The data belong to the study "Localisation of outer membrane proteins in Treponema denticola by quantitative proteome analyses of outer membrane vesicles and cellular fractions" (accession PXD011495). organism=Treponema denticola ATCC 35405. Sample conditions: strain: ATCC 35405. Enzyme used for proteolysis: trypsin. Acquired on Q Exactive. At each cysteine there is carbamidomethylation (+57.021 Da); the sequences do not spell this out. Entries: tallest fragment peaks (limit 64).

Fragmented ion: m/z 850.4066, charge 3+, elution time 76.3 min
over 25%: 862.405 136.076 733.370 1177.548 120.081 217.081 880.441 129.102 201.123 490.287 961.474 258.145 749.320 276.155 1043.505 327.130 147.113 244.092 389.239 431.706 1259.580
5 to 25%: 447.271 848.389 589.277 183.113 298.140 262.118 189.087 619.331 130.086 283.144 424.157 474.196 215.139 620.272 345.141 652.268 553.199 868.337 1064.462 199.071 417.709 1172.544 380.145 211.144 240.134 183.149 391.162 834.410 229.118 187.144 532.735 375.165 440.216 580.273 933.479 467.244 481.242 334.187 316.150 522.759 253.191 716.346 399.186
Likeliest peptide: LPVHGNDEVTDLSEYFNETIEK
Probability: 0.99
Formula: C112H169N27O41
Bonds covered: 15 of 21
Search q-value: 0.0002
Source protein: Methyl-accepting chemotaxis protein (TDE_2549, Q73JZ0)
Taxon: Treponema denticola
Precursor neutral mass: 2548.198 Da
Order taken from the database: L1-P2, V3-H4, G5-D7, T10-D11, F16-N17
Marked peaks:
| m/z | ion |
|---|---|
| 147.113 | y1+ |
| 276.155 | y2+ |
| 389.239 | y3+ |
| 490.287 | y4+ |
| 619.331 | y5+ |
| 880.441 | y7+ |
| 1043.505 | y8+ |
| 1172.544 | y9+ |
| 1259.580 | y10+ |
| 211.144 | b2+ |
| 447.271 | b4+ |
| 733.370 | b7+ |
| 862.405 | b8+ |
| 431.706 | b8++ |
| 961.474 | b9+ |
| 481.242 | b9++ |
| 1177.548 | b11+ |
| 589.277 | b11++ |
| 129.102 | y1-H2O+ |
| 130.086 | y1-NH3+ |
| 258.145 | y2-H2O+ |
| 522.759 | b10-H2O++ |
| 580.273 | b11-H2O++ |
| 183.149 | a2+ |
| 834.410 | a8+ |
| 933.479 | a9+ |
| 183.113 | int VT-H2O |
| 187.144 | int TI-CO |
| 189.087 | int TD-CO |
| 199.071 | int TD-H2O |
| 201.123 | int VT |
| 215.139 | int TI |
| 217.081 | int TD |
| 229.118 | int EV |
| 244.092 | int NE |
| 262.118 | int FN |
| 298.140 | int VTD-H2O |
| 316.150 | int VTD |
| 327.130 | int NET-H2O |
| 334.187 | int PVH |
| 345.141 | int NET |
| 380.145 | int SEY |
| 391.162 | int FNE |
| 424.157 | int HGND |
| 120.081 | imm F |
| 136.076 | imm Y |